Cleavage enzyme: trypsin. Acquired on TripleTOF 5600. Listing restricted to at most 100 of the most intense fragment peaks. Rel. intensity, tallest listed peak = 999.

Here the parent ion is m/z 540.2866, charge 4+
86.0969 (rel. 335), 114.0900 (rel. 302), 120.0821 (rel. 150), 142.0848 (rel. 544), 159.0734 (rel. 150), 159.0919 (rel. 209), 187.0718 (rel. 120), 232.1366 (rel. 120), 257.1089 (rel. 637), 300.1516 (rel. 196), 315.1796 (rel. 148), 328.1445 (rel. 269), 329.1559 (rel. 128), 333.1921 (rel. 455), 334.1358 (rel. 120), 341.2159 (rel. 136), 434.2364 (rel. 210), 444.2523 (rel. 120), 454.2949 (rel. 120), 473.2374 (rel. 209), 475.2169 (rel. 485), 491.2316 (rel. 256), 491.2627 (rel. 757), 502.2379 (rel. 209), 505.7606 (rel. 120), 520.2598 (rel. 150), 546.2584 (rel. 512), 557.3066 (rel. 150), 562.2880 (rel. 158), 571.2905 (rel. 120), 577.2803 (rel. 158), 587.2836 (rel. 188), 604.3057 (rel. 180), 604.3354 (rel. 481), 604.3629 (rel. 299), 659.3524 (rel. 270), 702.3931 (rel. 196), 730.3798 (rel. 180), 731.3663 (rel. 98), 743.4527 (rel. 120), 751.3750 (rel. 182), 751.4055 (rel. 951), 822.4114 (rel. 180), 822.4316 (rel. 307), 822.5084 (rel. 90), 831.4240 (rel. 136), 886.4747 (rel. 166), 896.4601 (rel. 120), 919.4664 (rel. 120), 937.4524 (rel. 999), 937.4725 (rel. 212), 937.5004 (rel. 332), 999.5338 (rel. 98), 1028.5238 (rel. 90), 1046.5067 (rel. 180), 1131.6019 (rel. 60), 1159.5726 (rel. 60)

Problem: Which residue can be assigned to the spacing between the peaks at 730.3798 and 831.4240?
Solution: For a gap of 101.0442, the match is threonine (T), with residue mass 101.0477.

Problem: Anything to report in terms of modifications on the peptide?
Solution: None.

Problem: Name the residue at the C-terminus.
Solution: Arginine, i.e. R.

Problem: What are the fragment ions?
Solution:
232.14 → y2
475.22 → y4
546.26 → y5
659.35 → y6
886.47 → y8
999.53 → y9
520.26 → b4
730.38 → b6
831.42 → b7
1046.51 → b9
329.16 → y3-NH3
491.26 → y9-H2O^2
502.24 → b4-H2O
300.15 → b5-H2O^2
1028.52 → b9-H2O
571.29 → b10-H2O^2
341.22 → internal-NLI
454.29 → internal-LINL
86.10 → immonium L/I
120.08 → immonium F

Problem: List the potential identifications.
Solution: ERFSPLTTNLINLLAENGR
Probability correct: 99%
Other contenders: none found

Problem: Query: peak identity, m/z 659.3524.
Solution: The identity of the m/z 659.3524 peak is y6: the last 6 residues (LAENGR), charge 1+.

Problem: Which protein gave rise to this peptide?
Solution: ATP synthase peripheral stalk subunit OSCP, mitochondrial (ATP5PO, P48047), residues 99 to 117.